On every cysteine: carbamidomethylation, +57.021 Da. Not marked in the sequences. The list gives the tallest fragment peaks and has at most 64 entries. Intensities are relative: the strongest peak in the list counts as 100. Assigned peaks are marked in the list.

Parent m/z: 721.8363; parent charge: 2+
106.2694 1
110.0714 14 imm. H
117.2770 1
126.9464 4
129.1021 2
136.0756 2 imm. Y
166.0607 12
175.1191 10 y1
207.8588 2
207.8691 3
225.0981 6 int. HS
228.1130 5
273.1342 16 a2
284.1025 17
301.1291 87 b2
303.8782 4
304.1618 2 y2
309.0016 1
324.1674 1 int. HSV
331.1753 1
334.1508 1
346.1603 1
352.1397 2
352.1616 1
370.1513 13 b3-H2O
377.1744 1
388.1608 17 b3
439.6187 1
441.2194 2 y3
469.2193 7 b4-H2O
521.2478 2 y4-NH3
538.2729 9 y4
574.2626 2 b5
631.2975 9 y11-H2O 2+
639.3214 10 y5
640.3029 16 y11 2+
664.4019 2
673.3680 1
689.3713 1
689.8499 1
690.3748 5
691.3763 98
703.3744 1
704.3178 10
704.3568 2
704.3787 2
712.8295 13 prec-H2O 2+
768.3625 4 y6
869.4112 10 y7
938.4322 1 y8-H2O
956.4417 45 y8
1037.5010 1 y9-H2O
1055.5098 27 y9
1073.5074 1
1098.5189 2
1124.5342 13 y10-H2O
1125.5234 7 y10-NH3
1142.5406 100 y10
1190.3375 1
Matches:
- YHSVSTETPHER: 0.99
Calculated monoisotopic mass: 1441.6586 Da; Share of listed intensity explained: 70%; Cleavages seen: 11 of 11; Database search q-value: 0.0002; Source protein: TBC1 domain family member 1 (TBC1D1, Q86TI0); Location: 625-636; Taxon: Homo sapiens; Observed mass: 1441.658 Da; Stretches of unproven order: none

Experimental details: Organism of origin: Homo sapiens. Experimental condition: material: right atrium biopsy; clinical group: mitral valve regurgitation; fraction: 1. Digest: trypsin. Instrument: Q Exactive (fragmentation by HCD).